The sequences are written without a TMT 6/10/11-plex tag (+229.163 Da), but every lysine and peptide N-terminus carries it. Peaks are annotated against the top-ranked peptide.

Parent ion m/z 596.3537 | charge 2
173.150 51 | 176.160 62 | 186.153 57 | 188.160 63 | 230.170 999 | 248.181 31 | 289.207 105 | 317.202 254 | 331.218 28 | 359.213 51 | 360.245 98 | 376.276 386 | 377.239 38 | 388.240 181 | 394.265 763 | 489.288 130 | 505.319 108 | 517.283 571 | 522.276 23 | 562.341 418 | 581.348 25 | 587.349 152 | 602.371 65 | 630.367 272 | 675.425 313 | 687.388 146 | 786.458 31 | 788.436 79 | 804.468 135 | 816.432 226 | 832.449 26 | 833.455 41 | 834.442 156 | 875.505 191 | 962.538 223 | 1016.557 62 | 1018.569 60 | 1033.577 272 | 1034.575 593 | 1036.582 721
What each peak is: 376.276 y1 +K, 505.319 y2 +E, 562.341 y3 +G, 675.425 y4 +L, 804.468 y5 +E, 875.505 y6 +A, 317.202 b1 +S, 388.240 b2 +A, 517.283 b3 +E, 630.367 b4 +L, 687.388 b5 +G, 816.432 b6 +E, 786.458 y5-H2O, 289.207 a1, 360.245 a2, 489.288 a3, 602.371 a4, 788.436 a6, 587.349 prec-H2O++, 230.170 tag ion
Potential peptides:
* SAELGEK 0.99
PTMs: only the fixed ones
Monoisotopic mass: 1190.6912 Da
Error: +1.3 ppm
Explained intensity: 59%
Cleavages seen: 6 of 6
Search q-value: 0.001
Protein match: RE66761p (Tom70, Q8MT29)
Location: 77-83
Neutral mass: 1190.693 Da
Order taken from the database: none

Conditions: Species of origin: Drosophila melanogaster. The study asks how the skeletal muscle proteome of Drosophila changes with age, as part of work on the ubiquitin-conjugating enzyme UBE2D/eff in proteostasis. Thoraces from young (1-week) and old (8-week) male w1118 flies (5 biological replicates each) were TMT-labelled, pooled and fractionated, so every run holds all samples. The protein sample was treated with trypsin for digestion. Spectra were recorded on Orbitrap Fusion using HCD fragmentation.